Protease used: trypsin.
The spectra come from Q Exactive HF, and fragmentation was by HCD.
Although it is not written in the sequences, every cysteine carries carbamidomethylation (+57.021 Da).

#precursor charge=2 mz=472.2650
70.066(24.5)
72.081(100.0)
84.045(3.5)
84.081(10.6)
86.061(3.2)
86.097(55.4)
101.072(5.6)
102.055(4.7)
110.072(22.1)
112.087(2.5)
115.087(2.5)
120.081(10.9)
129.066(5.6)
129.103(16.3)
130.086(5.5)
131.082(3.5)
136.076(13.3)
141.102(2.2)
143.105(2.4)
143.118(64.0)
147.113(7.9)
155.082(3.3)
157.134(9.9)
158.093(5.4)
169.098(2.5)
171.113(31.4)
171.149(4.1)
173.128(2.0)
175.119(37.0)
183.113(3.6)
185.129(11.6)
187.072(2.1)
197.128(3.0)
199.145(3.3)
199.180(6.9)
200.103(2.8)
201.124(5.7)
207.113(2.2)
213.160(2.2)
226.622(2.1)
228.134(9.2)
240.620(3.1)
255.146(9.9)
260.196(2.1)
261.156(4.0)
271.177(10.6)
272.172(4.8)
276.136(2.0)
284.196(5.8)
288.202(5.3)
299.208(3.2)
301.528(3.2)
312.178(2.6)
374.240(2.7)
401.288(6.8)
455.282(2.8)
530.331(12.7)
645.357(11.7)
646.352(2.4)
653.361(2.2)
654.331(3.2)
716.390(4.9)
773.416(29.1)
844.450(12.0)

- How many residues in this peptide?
  The peptide has 9 residues.

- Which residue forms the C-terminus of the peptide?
  It is arginine (R).

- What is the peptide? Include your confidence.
  1. VAGADELIR (prob. 0.99)

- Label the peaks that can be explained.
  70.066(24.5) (none)
72.081(100.0) (immonium V)
84.045(3.5) (immonium E-H2O)
84.081(10.6) (none)
86.061(3.2) (none)
86.097(55.4) (immonium L/I)
101.072(5.6) (internal AG-CO)
102.055(4.7) (immonium E)
110.072(22.1) (none)
112.087(2.5) (immonium R-NH3)
115.087(2.5) (none)
120.081(10.9) (none)
129.066(5.6) (internal AG)
129.103(16.3) (none)
130.086(5.5) (none)
131.082(3.5) (none)
136.076(13.3) (none)
141.102(2.2) (none)
143.105(2.4) (none)
143.118(64.0) (a2)
147.113(7.9) (none)
155.082(3.3) (none)
157.134(9.9) (none)
158.093(5.4) (y1-NH3)
169.098(2.5) (none)
171.113(31.4) (b2)
171.149(4.1) (none)
173.128(2.0) (none)
175.119(37.0) (y1)
183.113(3.6) (none)
185.129(11.6) (none)
187.072(2.1) (internal AD)
197.128(3.0) (none)
199.145(3.3) (none)
199.180(6.9) (none)
200.103(2.8) (internal AGA)
201.124(5.7) (none)
207.113(2.2) (none)
213.160(2.2) (none)
226.622(2.1) (none)
228.134(9.2) (b3)
240.620(3.1) (none)
255.146(9.9) (none)
260.196(2.1) (none)
261.156(4.0) (none)
271.177(10.6) (y2-NH3)
272.172(4.8) (none)
276.136(2.0) (none)
284.196(5.8) (none)
288.202(5.3) (y2)
299.208(3.2) (none)
301.528(3.2) (none)
312.178(2.6) (none)
374.240(2.7) (none)
401.288(6.8) (y3)
455.282(2.8) (none)
530.331(12.7) (y4)
645.357(11.7) (y5)
646.352(2.4) (none)
653.361(2.2) (none)
654.331(3.2) (none)
716.390(4.9) (y6)
773.416(29.1) (y7)
844.450(12.0) (y8)

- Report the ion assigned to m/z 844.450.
  m/z 844.450 corresponds to y8, i.e. the last 8 residues (AGADELIR), charge 1+.